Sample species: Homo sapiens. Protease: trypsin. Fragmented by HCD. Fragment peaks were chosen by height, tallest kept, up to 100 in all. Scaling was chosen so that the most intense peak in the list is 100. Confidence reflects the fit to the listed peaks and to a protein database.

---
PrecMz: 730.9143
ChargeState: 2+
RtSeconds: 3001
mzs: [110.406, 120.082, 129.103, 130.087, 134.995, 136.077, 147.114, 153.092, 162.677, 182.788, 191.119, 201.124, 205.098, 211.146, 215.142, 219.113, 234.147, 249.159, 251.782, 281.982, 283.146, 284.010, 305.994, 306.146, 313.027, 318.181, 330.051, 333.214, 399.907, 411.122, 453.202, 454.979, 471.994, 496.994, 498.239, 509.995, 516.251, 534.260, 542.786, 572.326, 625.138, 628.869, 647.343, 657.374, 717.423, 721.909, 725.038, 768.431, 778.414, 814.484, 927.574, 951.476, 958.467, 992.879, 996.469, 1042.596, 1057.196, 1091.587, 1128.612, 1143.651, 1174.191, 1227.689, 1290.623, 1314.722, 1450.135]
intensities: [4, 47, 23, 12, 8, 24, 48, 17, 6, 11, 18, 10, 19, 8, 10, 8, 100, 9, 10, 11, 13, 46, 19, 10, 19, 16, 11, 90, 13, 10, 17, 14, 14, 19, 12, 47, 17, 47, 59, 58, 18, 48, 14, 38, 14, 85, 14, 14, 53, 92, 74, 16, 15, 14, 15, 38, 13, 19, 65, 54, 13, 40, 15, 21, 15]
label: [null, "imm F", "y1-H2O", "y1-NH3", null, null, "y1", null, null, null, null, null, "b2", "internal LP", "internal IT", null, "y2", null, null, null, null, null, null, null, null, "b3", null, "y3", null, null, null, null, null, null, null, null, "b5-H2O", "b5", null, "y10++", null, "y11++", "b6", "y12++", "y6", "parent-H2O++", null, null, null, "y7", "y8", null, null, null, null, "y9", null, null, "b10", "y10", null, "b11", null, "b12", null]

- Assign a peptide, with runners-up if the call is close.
  FGITDLPRIDVSK (0.99)

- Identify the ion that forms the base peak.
  m/z 234.147 represents y2, namely the last 2 residues (SK), charge 1+.

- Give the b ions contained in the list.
  b2, b3, b5, b6, b10, b11 and b12.